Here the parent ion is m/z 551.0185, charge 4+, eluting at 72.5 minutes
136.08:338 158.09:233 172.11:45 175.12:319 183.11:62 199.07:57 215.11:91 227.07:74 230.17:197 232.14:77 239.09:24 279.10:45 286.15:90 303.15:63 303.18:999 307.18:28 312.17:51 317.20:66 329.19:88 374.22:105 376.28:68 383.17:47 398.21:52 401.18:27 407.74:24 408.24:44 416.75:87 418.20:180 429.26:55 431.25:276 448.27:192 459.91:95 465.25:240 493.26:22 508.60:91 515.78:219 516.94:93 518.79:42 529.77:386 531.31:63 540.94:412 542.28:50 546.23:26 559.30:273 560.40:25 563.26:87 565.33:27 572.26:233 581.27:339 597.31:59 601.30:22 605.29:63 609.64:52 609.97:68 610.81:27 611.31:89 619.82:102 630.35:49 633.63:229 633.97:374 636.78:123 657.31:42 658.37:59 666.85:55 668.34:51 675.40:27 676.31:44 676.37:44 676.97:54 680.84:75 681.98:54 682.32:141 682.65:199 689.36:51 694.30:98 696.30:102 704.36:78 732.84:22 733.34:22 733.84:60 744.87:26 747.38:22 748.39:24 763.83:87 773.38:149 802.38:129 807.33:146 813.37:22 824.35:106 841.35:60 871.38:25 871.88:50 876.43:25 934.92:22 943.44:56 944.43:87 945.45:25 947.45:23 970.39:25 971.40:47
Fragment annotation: y1 +R (175.12), y2 +G (232.14), y3 +A (303.18), y4 +D (418.20), y5 +Y (581.27), y6 +D (696.30), y7 +Q (824.35), y9^2 +YR (572.26), y10^2 +E (636.78), y11^2 +D (694.30), b1 +(tmt)-S (317.20), b2 +G (374.22), b3 +G (431.25), b4 +Q (559.30), b5 +V (658.37), b6^2 +R (407.74), b7^2 +D (465.25), b8^2 +E (529.77), b9^2 +Y (611.31), b10^2 +R (689.36), b10^3 (459.91), b12^3 +QD (540.94), b14^3 +YD (633.63), b15^3 +A (657.31), b16^3 +G (676.31), y1-NH3 (158.09), y2-NH3 (215.11), y3-NH3 (286.15), y4-NH3 (401.18), y5-H2O (563.26), y7-NH3 (807.33), y12-NH3^2 (763.83), y13-NH3^2 (813.37), b4-NH3 (542.28), b10-NH3^2 (680.84), b11-NH3^2 (744.87), b12-NH3^2 (802.38), a4 (531.31), DY internal (279.10), imm(Y) (136.08), intact tag (230.17), b14^3+i (633.97)
What it could be: {"(tmt)-SGGQVRDEYRQDYDAGR": 0.99}
Precursor mass error: -0.5 ppm
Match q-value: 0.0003
Protein match: Nuclear cap-binding protein subunit 2 (NCBP2, P52298)
Protein positions: 130-146
Organism: Homo sapiens
Neutral mass: 2200.045 Da

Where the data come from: The sample material stems from Homo sapiens. Enzyme used for proteolysis: trypsin. These are HCD spectra acquired on Q Exactive.